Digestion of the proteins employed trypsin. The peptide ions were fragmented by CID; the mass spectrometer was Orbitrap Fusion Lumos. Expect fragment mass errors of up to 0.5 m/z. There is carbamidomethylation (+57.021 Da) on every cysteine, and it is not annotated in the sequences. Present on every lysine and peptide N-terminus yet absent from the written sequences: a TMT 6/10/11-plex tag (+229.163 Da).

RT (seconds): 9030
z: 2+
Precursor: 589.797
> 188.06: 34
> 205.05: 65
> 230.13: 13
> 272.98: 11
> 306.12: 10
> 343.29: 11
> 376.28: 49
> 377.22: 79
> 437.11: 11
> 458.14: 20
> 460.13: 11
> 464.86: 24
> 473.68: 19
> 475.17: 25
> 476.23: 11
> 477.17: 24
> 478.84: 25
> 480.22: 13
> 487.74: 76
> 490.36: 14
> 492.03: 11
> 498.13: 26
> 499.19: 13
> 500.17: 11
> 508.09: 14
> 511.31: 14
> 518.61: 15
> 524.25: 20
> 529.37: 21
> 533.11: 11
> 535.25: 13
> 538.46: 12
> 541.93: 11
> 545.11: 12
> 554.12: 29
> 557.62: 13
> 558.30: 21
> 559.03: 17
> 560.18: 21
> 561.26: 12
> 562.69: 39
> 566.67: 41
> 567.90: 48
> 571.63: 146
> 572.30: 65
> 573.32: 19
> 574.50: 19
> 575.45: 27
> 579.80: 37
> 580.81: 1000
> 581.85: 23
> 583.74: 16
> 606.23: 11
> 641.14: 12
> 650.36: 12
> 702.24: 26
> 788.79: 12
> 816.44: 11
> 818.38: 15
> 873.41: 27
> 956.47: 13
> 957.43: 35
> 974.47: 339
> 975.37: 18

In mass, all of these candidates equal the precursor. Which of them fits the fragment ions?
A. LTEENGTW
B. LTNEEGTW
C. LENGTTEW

Option A. Ion matches (b and y): 10 for A, 8 for B and 3 for C.

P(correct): 99%
Peak annotations: y1-NH3 (188.06) | y1 (205.05) | y4 (477.17) | parent-H2O^2+ (580.81) | b4 (702.24) | b6 (873.41) | b7-NH3 (957.43) | b7 (974.47) | b7 isotope (975.37)